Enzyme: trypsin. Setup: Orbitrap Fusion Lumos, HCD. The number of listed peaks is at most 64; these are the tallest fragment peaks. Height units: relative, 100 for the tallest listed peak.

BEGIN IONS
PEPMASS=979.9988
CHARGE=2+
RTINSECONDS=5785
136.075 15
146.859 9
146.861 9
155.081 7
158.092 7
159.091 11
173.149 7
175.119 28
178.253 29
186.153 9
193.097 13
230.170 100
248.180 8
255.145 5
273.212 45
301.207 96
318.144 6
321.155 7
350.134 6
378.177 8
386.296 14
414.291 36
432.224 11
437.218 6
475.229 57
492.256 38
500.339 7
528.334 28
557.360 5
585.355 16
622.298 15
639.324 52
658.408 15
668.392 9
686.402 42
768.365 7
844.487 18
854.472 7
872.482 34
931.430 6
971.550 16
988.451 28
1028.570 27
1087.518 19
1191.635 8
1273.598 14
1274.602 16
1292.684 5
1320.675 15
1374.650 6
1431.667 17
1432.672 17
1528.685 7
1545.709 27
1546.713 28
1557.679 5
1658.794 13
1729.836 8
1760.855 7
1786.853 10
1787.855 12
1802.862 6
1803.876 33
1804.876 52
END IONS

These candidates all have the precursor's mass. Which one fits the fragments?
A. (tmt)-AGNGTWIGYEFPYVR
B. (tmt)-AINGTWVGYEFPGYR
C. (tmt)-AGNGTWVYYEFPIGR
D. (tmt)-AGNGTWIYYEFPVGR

Answer: B, (tmt)-AINGTWVGYEFPGYR. Matched b and y ions per candidate: 3 for A, 22 for B, 3 for C and 3 for D.

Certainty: 0.99
Peak annotations: cleaved tag 230.170, b1 301.207, y4-NH3 475.229, y5 639.324, a1 273.212, b5 686.402, y4 492.256, b2 414.291, b6 872.482, y8 988.451, y13 iso1 1546.713, b3 528.334, y1 175.119, y13 1545.709, b8 1028.570, y9 1087.518, a6 844.487, y12 iso1 1432.672, y12 1431.667, y10 iso1 1274.602, b7 971.550, b4 585.355, a5 658.408, y5-NH3 622.298, b10 1320.675, imm Y 136.075, y10 1273.598, a2 386.296, y14 1658.794, imm W 159.091, b5-H2O 668.392, b9 1191.635, y3-NH3 378.177, a3 500.339, y6 768.365, internal-PG 155.081, y13-NH3 1528.685, y1-NH3 158.092, y2-NH3 321.155, b6-H2O 854.472, internal-PGY 318.144, internal-GYE 350.134, y11 1374.650, y7 931.430, a10 1292.684, a4 557.360